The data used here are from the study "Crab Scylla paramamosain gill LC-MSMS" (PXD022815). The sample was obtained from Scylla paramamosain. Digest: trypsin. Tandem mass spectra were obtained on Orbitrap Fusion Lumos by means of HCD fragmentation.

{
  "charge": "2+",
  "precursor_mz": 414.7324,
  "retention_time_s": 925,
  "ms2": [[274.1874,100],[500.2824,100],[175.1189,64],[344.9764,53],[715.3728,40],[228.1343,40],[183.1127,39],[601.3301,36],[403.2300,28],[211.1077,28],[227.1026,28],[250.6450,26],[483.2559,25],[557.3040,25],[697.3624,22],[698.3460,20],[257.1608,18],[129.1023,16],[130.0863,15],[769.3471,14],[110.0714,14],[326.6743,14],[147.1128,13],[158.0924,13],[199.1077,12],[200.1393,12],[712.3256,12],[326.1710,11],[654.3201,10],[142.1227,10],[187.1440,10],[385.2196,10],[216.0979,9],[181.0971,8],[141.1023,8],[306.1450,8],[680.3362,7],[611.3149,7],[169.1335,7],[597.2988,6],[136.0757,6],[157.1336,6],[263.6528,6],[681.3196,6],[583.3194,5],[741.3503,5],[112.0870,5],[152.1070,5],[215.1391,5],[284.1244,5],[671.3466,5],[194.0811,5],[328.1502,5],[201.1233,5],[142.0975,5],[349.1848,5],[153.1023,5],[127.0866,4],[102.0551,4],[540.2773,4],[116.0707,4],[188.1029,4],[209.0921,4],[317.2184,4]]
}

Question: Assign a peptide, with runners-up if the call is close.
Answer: LNTPEVR
Confidence: very high
Could also be: none close

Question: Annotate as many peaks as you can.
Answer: 102.0551 [imm. E], 112.0870 [imm. R-17], 158.0924 [y1-17], 175.1189 [y1], 181.0971 [internal TP-18], 188.1029 [internal NT-28], 199.1077 [internal TP], 200.1393 [a2], 209.0921 [internal PE-18], 211.1077 [b2-17], 216.0979 [internal NT], 227.1026 [internal PE], 228.1343 [b2], 250.6450 [y4(2+)], 257.1608 [y2-17], 274.1874 [y2], 326.1710 [internal PEV], 328.1502 [internal TPE], 349.1848 [y6-18(2+)], 385.2196 [y3-18], 403.2300 [y3], 483.2559 [y4-17], 500.2824 [y4], 583.3194 [y5-18], 601.3301 [y5], 697.3624 [y6-18], 698.3460 [y6-17], 715.3728 [y6]

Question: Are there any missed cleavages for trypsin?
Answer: Zero missed sites.